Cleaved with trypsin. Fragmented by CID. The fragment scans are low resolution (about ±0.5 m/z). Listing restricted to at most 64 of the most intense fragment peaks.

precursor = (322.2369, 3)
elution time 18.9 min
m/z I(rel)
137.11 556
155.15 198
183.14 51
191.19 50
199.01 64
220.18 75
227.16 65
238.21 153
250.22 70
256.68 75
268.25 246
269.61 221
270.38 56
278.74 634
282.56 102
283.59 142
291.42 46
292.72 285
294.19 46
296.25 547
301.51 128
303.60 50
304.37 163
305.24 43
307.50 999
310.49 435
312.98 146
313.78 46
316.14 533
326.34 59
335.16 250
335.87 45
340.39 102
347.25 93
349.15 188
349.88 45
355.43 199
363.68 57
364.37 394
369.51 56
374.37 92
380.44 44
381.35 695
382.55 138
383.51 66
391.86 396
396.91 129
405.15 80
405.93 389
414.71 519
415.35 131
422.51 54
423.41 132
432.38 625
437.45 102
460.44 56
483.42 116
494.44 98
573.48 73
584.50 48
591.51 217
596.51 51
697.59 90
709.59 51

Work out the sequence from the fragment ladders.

Neutral mass 963.689 Da (precursor m/z 322.2369, 3+).

y series read C-terminus first; origin at water plus a proton (19.018):
y 155.15: +136.13 = an unresolved gap
y 268.25: +113.10 = L/I
y 381.35: +113.10 = L/I
y 494.44: +113.09 = L/I
y 591.51: +97.07 = P
What remains between the final y ion and the whole peptide (MH+)? 373.19 = an unresolved gap

b fragments, read from the N-terminus, starting with one proton (1.007):
b 238.21: +237.20 = an unresolved gap
b 374.37: +136.16 = an unresolved gap
b 584.50: +210.13 = perhaps L/I + P (order unknown)
b 697.59: +113.09 = L/I
Step from the final b ion to the whole peptide (MH+ - H2O): 249.10 = an unresolved gap

Partial sequence: [gap 237.20][gap 136.16]PLLL[gap 136.13]. Read L as L or I.

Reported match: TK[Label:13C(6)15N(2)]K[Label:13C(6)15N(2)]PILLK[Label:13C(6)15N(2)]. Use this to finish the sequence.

The gap of 237.20 is TK[Label:13C(6)15N(2)], calculated 237.157.
The gap of 136.16 is K[Label:13C(6)15N(2)], calculated 136.109.
The gap of 136.13 is K[Label:13C(6)15N(2)], calculated 136.109.
Total: 963.691 Da calculated, 963.689 Da from the precursor.

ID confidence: confident
Marked peaks:
  137.11 y(1)-H2O
  155.15 y(1)
  191.19 y(3)^2
  220.18 b(2)-H2O
  238.21 b(2)
  250.22 y(2)-H2O
  268.25 y(2)
  292.72 b(5)^2
  296.25 y(5)^2
  340.39 b(6)-H2O^2
  349.15 b(6)^2
  364.37 y(6)^2
  374.37 b(3)
  381.35 y(3)
  396.91 b(7)-H2O^2
  405.93 b(7)^2
  432.38 y(7)^2
  494.44 y(4)
  584.50 b(5)
  591.51 y(5)
  697.59 b(6)